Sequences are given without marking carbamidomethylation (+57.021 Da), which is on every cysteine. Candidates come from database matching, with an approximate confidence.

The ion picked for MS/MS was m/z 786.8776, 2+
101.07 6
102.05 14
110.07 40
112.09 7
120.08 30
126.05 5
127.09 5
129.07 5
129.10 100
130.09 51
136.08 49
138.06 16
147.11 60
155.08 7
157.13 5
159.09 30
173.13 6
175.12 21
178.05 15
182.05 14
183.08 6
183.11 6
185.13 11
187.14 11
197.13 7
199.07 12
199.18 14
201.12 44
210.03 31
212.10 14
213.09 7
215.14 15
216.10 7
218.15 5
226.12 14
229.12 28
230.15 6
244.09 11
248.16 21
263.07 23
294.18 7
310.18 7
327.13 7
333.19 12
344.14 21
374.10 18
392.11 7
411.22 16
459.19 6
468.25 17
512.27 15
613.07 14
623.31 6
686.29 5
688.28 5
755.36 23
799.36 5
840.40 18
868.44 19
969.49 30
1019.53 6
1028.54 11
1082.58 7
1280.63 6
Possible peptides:
  VEDM(ox)LTLNETYTK	99%
Modifications: oxidation on M4 | Elemental formula: C67H109N15O26S | Precursor error: +1.1 ppm | Share of listed intensity explained: 51% | Measured neutral mass: 1571.741 Da
Ion assignments: [(102.05, "Imm-E"), (129.10, "y1-H2O+"), (130.09, "y1-NH3+"), (136.08, "Imm-Y"), (147.11, "y1+"), (201.12, "a2+"), (229.12, "b2+"), (230.15, "y2-H2O+"), (248.16, "y2+"), (344.14, "b3+"), (374.10, "int EDM(ox)-H2O"), (392.11, "int EDM(ox)"), (411.22, "y3+"), (512.27, "y4+"), (623.31, "y5-H2O+"), (755.36, "y6+"), (868.44, "y7+"), (969.49, "y8+"), (1082.58, "y9+"), (1280.63, "y11-CH4SO+")]

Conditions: Sample species: Homo sapiens. Proteins were proteolysed with trypsin. Fragmentation mode: HCD.